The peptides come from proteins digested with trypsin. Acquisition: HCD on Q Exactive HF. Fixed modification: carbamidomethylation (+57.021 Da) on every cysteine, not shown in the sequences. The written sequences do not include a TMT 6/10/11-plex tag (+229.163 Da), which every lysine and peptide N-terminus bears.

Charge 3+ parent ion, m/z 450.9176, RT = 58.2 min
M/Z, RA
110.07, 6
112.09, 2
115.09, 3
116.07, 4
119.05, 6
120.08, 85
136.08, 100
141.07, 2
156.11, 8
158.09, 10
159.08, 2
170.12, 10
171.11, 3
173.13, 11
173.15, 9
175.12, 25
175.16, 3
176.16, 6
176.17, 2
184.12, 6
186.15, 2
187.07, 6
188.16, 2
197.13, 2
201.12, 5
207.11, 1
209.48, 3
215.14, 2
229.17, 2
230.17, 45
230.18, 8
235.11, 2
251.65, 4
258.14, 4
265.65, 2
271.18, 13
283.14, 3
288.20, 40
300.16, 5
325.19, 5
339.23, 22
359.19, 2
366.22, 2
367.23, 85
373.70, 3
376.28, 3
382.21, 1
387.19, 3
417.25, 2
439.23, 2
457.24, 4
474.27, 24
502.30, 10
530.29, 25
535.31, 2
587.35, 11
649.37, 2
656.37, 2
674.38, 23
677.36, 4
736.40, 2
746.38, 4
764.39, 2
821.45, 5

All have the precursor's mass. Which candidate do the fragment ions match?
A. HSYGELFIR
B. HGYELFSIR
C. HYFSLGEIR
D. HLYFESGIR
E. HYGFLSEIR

Candidate C: HYFSLGEIR. Matched b and y ions by option: 4 for A, 4 for B, 13 for C, 4 for D and 8 for E.

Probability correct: 0.99
Labelled peaks: 175.12 y1, 288.20 y2, 417.25 y3, 474.27 y4, 587.35 y5, 674.38 y6, 821.45 y7, 367.23 b1, 184.12 b1^2, 530.29 b2, 265.65 b2^2, 677.36 b3, 764.39 b4, 158.09 y1-17, 271.18 y2-17, 457.24 y4-17, 656.37 y6-18, 746.38 b4-18, 373.70 b4-18^2, 339.23 a1, 502.30 a2, 649.37 a3, 736.40 a4, 159.08 int(GE-28), 171.11 int(LG), 173.13 int(SL-28), 187.07 int(GE), 201.12 int(SL), 207.11 int(FS-28), 235.11 int(FS), 258.14 int(SLG), 300.16 int(LGE), 387.19 int(SLGE), 110.07 imm. H, 112.09 imm. R-17, 120.08 imm. F, 136.08 imm. Y, 230.17 cleaved tag